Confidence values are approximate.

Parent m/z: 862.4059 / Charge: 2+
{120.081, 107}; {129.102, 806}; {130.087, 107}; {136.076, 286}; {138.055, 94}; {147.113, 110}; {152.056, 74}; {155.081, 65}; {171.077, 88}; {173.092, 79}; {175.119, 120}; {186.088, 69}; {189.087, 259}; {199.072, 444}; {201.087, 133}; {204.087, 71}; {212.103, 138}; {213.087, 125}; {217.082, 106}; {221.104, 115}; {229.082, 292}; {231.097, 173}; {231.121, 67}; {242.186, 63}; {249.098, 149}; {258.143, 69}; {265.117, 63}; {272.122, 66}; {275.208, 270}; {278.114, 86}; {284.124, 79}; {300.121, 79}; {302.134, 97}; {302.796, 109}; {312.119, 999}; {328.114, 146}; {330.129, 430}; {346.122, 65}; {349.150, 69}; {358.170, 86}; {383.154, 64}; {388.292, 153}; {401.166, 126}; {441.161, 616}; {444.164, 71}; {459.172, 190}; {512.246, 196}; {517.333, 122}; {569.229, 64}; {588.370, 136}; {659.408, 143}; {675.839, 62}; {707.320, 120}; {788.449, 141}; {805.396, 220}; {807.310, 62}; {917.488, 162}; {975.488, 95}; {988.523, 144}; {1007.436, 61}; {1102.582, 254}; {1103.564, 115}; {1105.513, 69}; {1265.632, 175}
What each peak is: 147.113 is y1 +K | 275.208 is y2 +K | 388.292 is y3 +I | 517.333 is y4 +E | 588.370 is y5 +A | 659.408 is y6 +A | 788.449 is y7 +E | 917.488 is y8 +E | 988.523 is y9 +A | 1102.582 is y10 +N | 1265.632 is y11 +Y | 229.082 is b2 +(ac)-AD | 330.129 is b3 +T | 459.172 is b4 +E | 807.310 is b7 +YNA | 129.102 is y1-H2O | 130.087 is y1-NH3 | 312.119 is b3-H2O | 441.161 is b4-H2O | 201.087 is a2 | 302.134 is a3 | 186.088 is internal-NA | 189.087 is internal-DT-CO | 199.072 is internal-DT-H2O | 213.087 is internal-TE-H2O | 217.082 is internal-DT | 231.097 is internal-TE | 242.186 is internal-IK | 272.122 is internal-EAA | 278.114 is internal-YN | 328.114 is internal-DTE-H2O | 346.122 is internal-DTE | 349.150 is internal-YNA | 401.166 is internal-AEEA | 136.076 is imm Y
Potential peptides: {"(ac)-ADTEYNAEEAAEIKK": 0.99}
Monoisotopic mass: 1722.7948 Da
Precursor error: +1.4 ppm
Share of listed intensity explained: 73%
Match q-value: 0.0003
Measured neutral mass: 1722.797 Da

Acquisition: Conditions of this sample: material: conidial surface peptides (trypsin shaving); medium: potato dextrose agar. Cleaved with trypsin. Measured on Q Exactive HF.